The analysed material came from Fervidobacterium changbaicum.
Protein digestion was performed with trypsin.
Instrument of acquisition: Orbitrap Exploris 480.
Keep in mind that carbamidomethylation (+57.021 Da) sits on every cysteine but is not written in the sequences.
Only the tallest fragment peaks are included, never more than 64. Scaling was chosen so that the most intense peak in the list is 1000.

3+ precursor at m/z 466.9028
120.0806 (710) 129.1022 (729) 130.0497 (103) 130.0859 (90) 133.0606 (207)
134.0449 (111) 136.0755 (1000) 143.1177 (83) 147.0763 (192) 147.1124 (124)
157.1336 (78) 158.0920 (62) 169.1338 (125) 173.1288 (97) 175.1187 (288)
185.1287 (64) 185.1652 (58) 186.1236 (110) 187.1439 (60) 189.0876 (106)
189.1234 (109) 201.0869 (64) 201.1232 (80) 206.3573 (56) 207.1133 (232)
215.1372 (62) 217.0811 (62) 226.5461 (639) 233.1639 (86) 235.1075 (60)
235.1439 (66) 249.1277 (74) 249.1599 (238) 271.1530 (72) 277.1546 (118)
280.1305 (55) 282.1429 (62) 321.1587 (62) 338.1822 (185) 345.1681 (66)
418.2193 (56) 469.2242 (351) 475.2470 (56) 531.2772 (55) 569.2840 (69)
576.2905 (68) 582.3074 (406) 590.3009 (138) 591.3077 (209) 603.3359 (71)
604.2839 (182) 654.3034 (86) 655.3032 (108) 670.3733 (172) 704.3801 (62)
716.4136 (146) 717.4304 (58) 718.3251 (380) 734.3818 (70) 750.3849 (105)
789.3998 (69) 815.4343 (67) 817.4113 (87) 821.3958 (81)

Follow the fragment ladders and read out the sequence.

Precursor (3+) at m/z 466.9028: neutral mass 1397.687 Da.

y series, C-terminal residue first, counted from water plus a proton (19.018):
y1 175.1187: +156.1009 = R
y2 338.1822: +163.0635 = Y
y3 469.2242: +131.0420 = M
y4 582.3074: +113.0832 = L/I
From the last y ion to the intact peptide (MH+): 816.39 = a gap of unknown composition

b ions in order from the N-terminus, measured from a proton (1.007):
b2 271.1530: +270.1457 = a gap that could be N + R
b3 418.2193: +147.0663 = F
b4 475.2470: +57.0277 = G
b5 604.2839: +129.0369 = E
b6 718.3251: +114.0412 = N

b 718.3251 plus y 582.3074 differs from the neutral mass plus two protons by 99.07 = V

These singly charged ions give only part of the sequence: <gap 270.1457>FGENVLMYR. Read L as L or I.

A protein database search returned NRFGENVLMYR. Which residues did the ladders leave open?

NR accounts for the 270.1457 gap (calc. 270.144).
Calculated mass 1397.687 Da; observed 1397.687 Da.

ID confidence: 0.99
Labelled peaks: immonium F (120.0806), immonium Y (136.0755), y_1-NH3 (158.0920), y_1 (175.1187), b_2 (271.1530), y_2-NH3 (321.1587), y_2 (338.1822), b_3 (418.2193), y_3 (469.2242), b_4 (475.2470), a_5 (576.2905), y_4 (582.3074), b_5 (604.2839), b_6 (718.3251)